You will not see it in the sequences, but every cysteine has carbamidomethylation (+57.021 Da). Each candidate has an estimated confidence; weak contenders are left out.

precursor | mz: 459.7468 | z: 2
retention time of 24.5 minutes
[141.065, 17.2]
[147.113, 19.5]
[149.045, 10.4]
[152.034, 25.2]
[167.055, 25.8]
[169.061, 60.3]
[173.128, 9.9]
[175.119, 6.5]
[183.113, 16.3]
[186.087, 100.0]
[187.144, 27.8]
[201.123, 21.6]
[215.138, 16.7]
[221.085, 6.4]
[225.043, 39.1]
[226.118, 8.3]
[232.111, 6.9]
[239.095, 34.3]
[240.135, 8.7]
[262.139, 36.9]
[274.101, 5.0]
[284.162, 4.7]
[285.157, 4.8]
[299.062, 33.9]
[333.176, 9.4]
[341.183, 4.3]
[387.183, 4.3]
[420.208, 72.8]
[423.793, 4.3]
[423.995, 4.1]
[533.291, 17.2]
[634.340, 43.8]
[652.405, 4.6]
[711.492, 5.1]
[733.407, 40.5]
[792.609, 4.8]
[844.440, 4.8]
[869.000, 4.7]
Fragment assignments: 147.11 y1; 262.14 y2; 333.18 y3; 420.21 y4; 533.29 y5; 634.34 y6; 733.41 y7; 186.09 b2; 285.16 b3; 844.44 y8-NH3; 169.06 b2-NH3; 173.13 internal-VT-CO; 183.11 internal-VT-H2O; 187.14 internal-TI-CO; 201.12 internal-VT; 215.14 internal-TI; 274.10 internal-SAD; 387.18 internal-ISAD
Rank 1: GQVTISADK
Match confidence: confident, 99%
Modified residues: none; Monoisotopic mass: 917.4818 Da; Mass error: -3.0 ppm; Intensity explained: 66%; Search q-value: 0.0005; Taxon: Homo sapiens; Precursor neutral mass: 917.479 Da

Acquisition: The sample originates from Homo sapiens. Digestion of the proteins employed trypsin. The instrument in this experiment was Q Exactive; ions were fragmented by HCD.